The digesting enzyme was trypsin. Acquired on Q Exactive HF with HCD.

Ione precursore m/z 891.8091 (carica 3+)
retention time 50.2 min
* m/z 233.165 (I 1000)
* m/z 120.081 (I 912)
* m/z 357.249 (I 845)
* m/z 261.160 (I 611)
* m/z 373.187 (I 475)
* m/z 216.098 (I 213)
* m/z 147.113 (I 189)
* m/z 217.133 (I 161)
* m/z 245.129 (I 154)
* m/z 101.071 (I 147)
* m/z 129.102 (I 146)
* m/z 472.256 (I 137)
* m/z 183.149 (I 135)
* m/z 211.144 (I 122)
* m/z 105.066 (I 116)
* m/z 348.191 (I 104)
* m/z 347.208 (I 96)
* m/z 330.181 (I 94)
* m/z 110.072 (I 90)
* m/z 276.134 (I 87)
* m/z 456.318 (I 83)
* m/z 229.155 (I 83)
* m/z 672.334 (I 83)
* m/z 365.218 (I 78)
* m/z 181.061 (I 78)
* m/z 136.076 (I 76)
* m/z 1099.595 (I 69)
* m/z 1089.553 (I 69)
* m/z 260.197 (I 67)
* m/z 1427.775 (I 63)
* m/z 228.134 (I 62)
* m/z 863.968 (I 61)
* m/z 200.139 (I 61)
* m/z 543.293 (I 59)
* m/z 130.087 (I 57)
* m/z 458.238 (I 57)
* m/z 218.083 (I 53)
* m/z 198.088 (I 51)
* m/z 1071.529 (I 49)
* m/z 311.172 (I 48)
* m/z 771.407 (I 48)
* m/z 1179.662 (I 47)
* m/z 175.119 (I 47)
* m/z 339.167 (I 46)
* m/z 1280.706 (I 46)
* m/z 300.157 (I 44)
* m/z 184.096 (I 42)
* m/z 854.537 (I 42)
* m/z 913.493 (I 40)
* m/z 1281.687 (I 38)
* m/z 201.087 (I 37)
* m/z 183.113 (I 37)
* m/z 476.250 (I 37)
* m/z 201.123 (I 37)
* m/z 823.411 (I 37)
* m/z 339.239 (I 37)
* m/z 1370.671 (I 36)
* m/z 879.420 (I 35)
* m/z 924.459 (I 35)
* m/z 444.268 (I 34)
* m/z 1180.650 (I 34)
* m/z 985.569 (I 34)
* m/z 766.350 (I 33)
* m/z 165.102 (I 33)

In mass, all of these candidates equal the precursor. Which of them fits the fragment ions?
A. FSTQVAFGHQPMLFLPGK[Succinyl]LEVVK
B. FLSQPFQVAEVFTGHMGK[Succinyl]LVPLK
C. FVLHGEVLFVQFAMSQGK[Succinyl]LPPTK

Select B (FLSQPFQVAEVFTGHMGK[Succinyl]LVPLK). Matched b and y ions: 1 for A, 15 for B and 1 for C.

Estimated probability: 99%
Assignments:
147.113,y1 +K
260.197,y2 +L
357.249,y3 +P
456.318,y4 +V
854.537,y7 +GK[Succinyl]L
985.569,y8 +M
1179.662,y10 +GH
1280.706,y11 +T
1427.775,y12 +F
863.968,y15++ +AEV
913.493,y16++ +V
1099.595,y19++ +PFQ
261.160,b2 +FL
348.191,b3 +S
476.250,b4 +Q
129.102,y1-H2O
130.087,y1-NH3
339.239,y3-H2O
330.181,b3-H2O
458.238,b4-H2O
233.165,a2
183.113,internal-LS-H2O
183.149,internal-PL-CO
198.088,internal-SQ-H2O
200.139,internal-QV-CO
201.087,internal-AE
201.123,internal-LS
211.144,internal-PL
216.098,internal-SQ
217.133,internal-PF-CO
228.134,internal-QV
245.129,internal-PF
276.134,internal-FQ
300.157,internal-VAE
373.187,internal-QPF
472.256,internal-PFQV
543.293,internal-PFQVA
672.334,internal-PFQVAE
101.071,immonium Q
110.072,immonium H
120.081,immonium F